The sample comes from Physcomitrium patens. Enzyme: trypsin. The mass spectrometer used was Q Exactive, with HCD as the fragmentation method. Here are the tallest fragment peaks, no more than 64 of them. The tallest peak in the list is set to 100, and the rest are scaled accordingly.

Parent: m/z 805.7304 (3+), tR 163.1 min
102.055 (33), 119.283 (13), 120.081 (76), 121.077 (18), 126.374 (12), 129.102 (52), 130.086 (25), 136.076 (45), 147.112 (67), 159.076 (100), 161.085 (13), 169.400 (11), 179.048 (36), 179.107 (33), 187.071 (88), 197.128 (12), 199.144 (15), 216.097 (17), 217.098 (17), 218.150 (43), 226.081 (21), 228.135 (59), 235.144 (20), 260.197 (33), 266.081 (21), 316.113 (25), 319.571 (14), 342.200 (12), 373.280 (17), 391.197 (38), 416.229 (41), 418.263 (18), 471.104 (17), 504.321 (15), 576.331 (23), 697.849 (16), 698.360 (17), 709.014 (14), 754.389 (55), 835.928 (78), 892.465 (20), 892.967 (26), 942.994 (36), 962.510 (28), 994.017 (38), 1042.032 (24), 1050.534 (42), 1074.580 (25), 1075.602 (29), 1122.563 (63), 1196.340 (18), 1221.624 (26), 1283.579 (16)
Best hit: DAENTTLYILDRFDGDSATVAK, probability 0.99
PTMs: none
Monoisotopic mass: 2414.1601 Da
Mass error: +3.8 ppm
Bonds covered: 11 of 21
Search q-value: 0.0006
Measured neutral mass: 2414.169 Da
Stretches of unproven order: D1-A2, N4-T5, L10-D16, S17-A18, T19-V20
Peak identities:
m/z 147.112: y1
m/z 218.150: y2
m/z 418.263: y4
m/z 576.331: y6
m/z 697.849: y13^2+
m/z 754.389: y14^2+
m/z 835.928: y15^2+
m/z 892.465: y16^2+
m/z 942.994: y17^2+
m/z 1050.534: y19^2+
m/z 187.071: b2
m/z 316.113: b3
m/z 129.102: y1-H2O
m/z 130.086: y1-NH3
m/z 1042.032: y19-NH3^2+
m/z 159.076: a2
m/z 216.097: int NT
m/z 342.200: int ILD
m/z 102.055: Imm-E
m/z 120.081: Imm-F
m/z 136.076: Imm-Y
m/z 892.967: y16^2+ isotope